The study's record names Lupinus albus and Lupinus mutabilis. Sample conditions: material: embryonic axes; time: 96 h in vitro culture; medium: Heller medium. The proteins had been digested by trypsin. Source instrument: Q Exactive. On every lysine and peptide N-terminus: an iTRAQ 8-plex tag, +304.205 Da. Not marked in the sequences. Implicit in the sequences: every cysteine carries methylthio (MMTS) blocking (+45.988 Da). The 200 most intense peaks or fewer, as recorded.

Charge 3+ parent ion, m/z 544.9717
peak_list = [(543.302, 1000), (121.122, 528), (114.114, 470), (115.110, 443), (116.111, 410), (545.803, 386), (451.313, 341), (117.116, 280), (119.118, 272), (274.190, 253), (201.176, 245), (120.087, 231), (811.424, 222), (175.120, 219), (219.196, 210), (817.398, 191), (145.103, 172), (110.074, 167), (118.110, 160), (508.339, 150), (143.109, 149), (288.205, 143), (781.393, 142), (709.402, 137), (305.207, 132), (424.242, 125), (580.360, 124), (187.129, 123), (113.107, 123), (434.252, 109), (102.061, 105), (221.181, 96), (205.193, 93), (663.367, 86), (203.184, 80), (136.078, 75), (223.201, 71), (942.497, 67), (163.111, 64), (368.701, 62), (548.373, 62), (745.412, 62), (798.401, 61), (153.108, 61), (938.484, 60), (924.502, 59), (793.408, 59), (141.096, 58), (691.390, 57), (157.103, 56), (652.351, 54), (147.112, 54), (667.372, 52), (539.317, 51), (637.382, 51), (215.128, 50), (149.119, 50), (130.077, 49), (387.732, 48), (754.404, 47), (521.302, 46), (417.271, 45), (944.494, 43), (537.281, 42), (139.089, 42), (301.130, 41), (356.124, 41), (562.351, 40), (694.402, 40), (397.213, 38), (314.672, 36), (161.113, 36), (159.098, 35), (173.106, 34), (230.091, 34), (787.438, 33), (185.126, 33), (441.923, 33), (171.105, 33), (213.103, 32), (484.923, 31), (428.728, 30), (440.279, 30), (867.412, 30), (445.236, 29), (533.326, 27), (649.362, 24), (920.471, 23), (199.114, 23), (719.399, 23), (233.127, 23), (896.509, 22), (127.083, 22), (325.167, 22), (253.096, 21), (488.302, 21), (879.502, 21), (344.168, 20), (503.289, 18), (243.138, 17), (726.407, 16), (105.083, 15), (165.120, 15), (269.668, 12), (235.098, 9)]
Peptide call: FSQSGIEEK (0.99)
Molecular formula: C58[13C]14H117N17[15N]2O23
Calculated mass: 1631.8980 Da
Measured neutral mass: 1631.893 Da
Residues the ladder does not order: F1-S2
Fragment matches: 121.122: tag reporter, 114.114: tag reporter, 115.110: tag reporter, 116.111: tag reporter, 451.313: y1, 117.116: tag reporter, 119.118: tag reporter, 811.424: b5, 118.110: tag reporter, 709.402: y3, 580.360: y2, 113.107: tag reporter, 924.502: b6, 793.408: b5-18, 691.390: y3-18, 667.372: b3, 539.317: b2, 754.404: b4, 521.302: b2-18, 562.351: y2-18, 649.362: b3-18, 896.509: a6, 879.502: y5, 726.407: a4